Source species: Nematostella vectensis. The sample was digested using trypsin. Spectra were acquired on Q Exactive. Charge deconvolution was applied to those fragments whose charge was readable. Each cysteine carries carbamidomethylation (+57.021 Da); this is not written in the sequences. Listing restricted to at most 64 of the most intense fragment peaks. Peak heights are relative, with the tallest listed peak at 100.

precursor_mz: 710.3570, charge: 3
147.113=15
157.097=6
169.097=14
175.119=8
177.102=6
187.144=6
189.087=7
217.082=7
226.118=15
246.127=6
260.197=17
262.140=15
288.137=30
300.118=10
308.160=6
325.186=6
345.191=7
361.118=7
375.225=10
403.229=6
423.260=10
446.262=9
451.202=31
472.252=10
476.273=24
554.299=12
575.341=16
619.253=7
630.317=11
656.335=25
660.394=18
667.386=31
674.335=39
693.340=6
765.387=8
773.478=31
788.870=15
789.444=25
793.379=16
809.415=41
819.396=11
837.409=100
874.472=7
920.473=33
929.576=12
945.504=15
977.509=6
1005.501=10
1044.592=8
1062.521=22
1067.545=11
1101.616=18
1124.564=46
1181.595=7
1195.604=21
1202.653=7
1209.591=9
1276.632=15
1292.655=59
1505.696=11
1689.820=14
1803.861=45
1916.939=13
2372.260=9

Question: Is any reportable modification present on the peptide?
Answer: Modifications to report: none.

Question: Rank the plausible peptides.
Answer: VRTDTTYPAGFMDVVTIDK (99%)

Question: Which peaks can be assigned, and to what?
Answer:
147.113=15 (y1)
157.097=6 (?)
169.097=14 (PA internal)
175.119=8 (?)
177.102=6 (?)
187.144=6 (?)
189.087=7 (TD-CO internal)
217.082=7 (TD internal)
226.118=15 (PAG internal)
246.127=6 (?)
260.197=17 (?)
262.140=15 (y2)
288.137=30 (?)
300.118=10 (?)
308.160=6 (?)
325.186=6 (?)
345.191=7 (?)
361.118=7 (?)
375.225=10 (y3)
403.229=6 (?)
423.260=10 (?)
446.262=9 (?)
451.202=31 (?)
472.252=10 (b4)
476.273=24 (y4)
554.299=12 (?)
575.341=16 (y5)
619.253=7 (PAGFMD internal)
630.317=11 (?)
656.335=25 (b6-H2O)
660.394=18 (?)
667.386=31 (?)
674.335=39 (?)
693.340=6 (?)
765.387=8 (?)
773.478=31 (?)
788.870=15 (?)
789.444=25 (?)
793.379=16 (?)
809.415=41 (a7)
819.396=11 (b7-H2O)
837.409=100 (b7)
874.472=7 (?)
920.473=33 (y8)
929.576=12 (?)
945.504=15 (?)
977.509=6 (a9)
1005.501=10 (b9)
1044.592=8 (?)
1062.521=22 (b10)
1067.545=11 (y9)
1101.616=18 (?)
1124.564=46 (y10)
1181.595=7 (a11)
1195.604=21 (y11)
1202.653=7 (?)
1209.591=9 (b11)
1276.632=15 (?)
1292.655=59 (y12)
1505.696=11 (?)
1689.820=14 (?)
1803.861=45 (?)
1916.939=13 (?)
2372.260=9 (?)